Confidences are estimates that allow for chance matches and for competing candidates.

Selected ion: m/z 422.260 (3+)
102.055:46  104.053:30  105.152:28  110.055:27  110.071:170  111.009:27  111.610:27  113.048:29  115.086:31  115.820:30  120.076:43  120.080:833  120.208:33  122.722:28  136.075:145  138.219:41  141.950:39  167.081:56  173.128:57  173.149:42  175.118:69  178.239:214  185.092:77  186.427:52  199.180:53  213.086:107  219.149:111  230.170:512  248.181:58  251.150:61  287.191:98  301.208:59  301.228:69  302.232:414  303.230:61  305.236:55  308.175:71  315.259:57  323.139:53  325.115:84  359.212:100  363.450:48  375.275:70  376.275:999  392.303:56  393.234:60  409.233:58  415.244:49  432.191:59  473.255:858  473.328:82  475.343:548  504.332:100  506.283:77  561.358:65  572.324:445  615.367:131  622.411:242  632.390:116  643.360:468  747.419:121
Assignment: (+229.16)-AGDVAFVK(+229.16)
Probability: 99%
Modified residues: a TMT 6/10/11-plex tag on the N-terminus and a TMT 6/10/11-plex tag on K8 | Calculated monoisotopic mass: 1263.7593 Da | Backbone bonds with an ion: 6 of 7 | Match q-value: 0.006 | Neutral mass: 1263.758 Da
Fragment matches: [(376.275, "y1"), (475.343, "y2"), (622.411, "y3"), (301.208, "b1"), (473.255, "b3"), (572.324, "b4"), (643.360, "b5"), (615.367, "a5"), (120.080, "imm(F)"), (230.170, "intact tag")]

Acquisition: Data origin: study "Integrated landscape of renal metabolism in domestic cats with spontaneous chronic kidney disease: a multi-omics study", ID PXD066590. organism=Felis catus. The sample: material: kidney cortex. The proteins had been digested by trypsin. Run on Orbitrap Fusion Lumos.